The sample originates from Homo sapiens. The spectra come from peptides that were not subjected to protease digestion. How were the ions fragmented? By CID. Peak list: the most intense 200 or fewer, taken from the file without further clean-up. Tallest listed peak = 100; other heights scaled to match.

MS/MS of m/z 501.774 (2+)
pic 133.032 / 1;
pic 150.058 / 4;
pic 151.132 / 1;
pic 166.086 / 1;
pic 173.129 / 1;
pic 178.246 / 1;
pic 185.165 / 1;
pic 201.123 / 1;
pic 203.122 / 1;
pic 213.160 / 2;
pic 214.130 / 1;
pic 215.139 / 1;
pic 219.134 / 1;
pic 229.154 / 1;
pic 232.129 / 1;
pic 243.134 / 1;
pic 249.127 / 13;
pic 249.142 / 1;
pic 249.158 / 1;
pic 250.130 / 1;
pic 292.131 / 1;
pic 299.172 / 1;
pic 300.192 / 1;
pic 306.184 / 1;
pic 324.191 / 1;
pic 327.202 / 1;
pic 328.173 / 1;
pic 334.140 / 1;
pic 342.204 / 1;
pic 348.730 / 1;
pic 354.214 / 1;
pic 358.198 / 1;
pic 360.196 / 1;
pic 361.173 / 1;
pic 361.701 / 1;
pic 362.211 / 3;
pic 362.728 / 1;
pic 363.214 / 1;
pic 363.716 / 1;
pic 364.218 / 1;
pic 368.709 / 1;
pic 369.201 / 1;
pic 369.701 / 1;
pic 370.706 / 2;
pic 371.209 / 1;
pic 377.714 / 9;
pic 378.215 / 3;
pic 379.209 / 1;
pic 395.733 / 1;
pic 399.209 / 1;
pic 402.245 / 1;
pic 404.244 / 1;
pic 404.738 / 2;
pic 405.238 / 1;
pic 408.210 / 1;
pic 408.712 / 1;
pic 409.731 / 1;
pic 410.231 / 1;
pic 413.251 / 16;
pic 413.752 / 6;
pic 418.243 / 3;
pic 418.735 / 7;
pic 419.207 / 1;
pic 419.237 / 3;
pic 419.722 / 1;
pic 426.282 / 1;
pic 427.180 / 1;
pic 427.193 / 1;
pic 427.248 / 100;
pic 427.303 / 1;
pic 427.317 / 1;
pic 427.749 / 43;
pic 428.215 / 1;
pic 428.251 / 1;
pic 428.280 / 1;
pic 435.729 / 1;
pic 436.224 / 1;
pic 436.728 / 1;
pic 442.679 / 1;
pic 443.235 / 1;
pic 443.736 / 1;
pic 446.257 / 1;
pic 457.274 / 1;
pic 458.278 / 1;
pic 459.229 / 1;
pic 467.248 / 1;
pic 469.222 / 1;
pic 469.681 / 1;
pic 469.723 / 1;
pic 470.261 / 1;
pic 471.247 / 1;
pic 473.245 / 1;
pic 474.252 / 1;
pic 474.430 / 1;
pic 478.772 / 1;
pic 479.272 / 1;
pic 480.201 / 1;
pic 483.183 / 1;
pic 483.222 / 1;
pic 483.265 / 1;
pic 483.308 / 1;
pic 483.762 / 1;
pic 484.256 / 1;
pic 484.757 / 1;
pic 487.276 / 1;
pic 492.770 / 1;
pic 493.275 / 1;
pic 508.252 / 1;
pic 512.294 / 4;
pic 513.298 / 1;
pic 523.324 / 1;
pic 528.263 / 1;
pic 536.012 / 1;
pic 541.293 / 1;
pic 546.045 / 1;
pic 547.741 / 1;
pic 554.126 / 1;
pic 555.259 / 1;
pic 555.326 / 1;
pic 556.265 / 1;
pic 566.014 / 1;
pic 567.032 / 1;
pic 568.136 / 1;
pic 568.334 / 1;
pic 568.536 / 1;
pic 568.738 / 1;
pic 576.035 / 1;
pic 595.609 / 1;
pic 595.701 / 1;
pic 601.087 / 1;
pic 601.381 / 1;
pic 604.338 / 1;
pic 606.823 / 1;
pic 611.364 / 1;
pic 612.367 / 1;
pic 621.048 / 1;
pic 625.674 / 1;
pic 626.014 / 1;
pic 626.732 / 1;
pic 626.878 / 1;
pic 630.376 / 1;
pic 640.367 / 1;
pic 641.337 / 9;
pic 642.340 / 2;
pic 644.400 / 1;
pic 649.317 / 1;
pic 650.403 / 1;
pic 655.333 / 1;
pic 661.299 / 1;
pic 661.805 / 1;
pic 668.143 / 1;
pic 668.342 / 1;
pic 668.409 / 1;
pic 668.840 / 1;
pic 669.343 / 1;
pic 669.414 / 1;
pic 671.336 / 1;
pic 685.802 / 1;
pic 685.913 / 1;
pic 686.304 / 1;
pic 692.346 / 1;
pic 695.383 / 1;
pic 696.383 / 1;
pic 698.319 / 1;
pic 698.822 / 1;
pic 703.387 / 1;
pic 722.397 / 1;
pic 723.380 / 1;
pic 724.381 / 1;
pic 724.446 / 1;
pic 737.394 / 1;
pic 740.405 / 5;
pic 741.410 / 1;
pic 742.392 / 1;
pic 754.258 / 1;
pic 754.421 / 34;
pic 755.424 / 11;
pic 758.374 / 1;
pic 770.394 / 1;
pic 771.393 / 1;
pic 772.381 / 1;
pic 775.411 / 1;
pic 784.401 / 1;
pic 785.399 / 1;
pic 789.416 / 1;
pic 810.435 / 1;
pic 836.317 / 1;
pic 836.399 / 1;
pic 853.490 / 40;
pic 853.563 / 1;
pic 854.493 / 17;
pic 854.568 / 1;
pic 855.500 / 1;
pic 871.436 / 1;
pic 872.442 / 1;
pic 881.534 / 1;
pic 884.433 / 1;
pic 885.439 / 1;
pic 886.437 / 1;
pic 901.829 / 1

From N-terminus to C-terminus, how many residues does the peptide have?
Length: 9 residues.

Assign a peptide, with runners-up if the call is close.
GRNALEIVM
Conf.: 99%
Also possible: n/a

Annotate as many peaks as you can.
150.058 → y1
185.165 → int(IV-CO)
213.160 → int(IV)
214.130 → b2
215.139 → int(LE-CO)
243.134 → int(LE)
249.127 → y2
250.130 → y2 iso1
299.172 → int(NAL)
324.191 → int(EIV-H2O)
328.173 → b3
342.204 → int(EIV)
362.211 → y3
363.214 → y3 iso1
364.218 → y3 iso2
368.709 → b7-H2O²⁺
369.201 → b7-NH3²⁺
369.701 → b7-NH3²⁺ iso1
377.714 → b7²⁺
378.215 → b7²⁺ iso1
399.209 → b4
418.243 → b8-H2O²⁺
418.735 → b8-NH3²⁺
419.237 → b8-NH3²⁺ iso1
427.248 → b8²⁺
427.749 → b8²⁺ iso1
428.215 → int(NALE)
428.251 → b8²⁺ iso2
473.245 → y4-H2O
474.252 → y4-H2O iso1
492.770 → parent-H2O²⁺
512.294 → b5
513.298 → b5 iso1
604.338 → y5
641.337 → b6
642.340 → b6 iso1
737.394 → b7-NH3
754.421 → b7
755.424 → b7 iso1
789.416 → y7
853.490 → b8
854.493 → b8 iso1
855.500 → b8 iso2

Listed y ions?
y1, y2, y3, y5 and y7.

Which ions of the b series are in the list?
b2, b3, b4, b5, b6, b7 and b8.

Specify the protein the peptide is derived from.
Protein strawberry notch homolog 1 (SBNO1, A3KN83), residues 1042 to 1050.